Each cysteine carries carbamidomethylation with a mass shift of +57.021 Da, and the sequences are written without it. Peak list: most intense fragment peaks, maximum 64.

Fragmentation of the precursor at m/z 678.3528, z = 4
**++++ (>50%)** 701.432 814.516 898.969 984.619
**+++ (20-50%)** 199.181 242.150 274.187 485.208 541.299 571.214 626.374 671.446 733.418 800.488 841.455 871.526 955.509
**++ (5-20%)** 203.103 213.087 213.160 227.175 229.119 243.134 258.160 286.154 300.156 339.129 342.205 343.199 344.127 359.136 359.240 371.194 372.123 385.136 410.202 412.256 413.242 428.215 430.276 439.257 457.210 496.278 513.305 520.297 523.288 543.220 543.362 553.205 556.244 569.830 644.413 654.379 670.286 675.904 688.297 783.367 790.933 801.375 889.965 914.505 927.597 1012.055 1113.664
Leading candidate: ETGDWVLIDTDDVIVHVFRPEVR
Estimated confidence: 0.99
Not ruled out: none in contention
Modifications: none; Elemental formula: C122H188N32O38; Calculated mass: 2709.3762 Da; Error: +2.2 ppm; Share of listed intensity explained: 35%; Bond coverage: 11 of 22; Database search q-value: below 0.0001; Organism: Paracoccus denitrificans
Assigned peaks:
274.187 → y(2)
520.297 → y(8)^2
569.830 → y(9)^2
626.374 → y(10)^2
675.904 → y(11)^2
733.418 → y(12)^2
790.933 → y(13)^2
841.455 → y(14)^2
898.969 → y(15)^2
955.509 → y(16)^2
1012.055 → y(17)^2
688.297 → b(6)
801.375 → b(7)
889.965 → y(15)-18^2
213.087 → b(2)-18
385.136 → b(4)-18
571.214 → b(5)-18
670.286 → b(6)-18
783.367 → b(7)-18
203.103 → a(2)
342.205 → LID internal
359.136 → GDW internal
Likely also present: GALEGLIGTLAALR [z=2] - b(3) 242.150, y(3) 359.240, b(4) 371.194, b(5) 428.215, y(4) 430.276, b(6) 541.299, y(5) 543.362, y(6) 644.413, b(7) 654.379, y(7) 701.432, y(8) 814.516, y(9) 927.597, y(10) 984.619, y(11) 1113.664

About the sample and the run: The sample was prepared from Paracoccus denitrificans PD1222. Conditions of this sample: strain: PD1222; material: cells; time: mid-exponential phase; extract: SDS lysate, tryptic peptides (SP3). Proteolysis: trypsin. Data acquired on Q Exactive.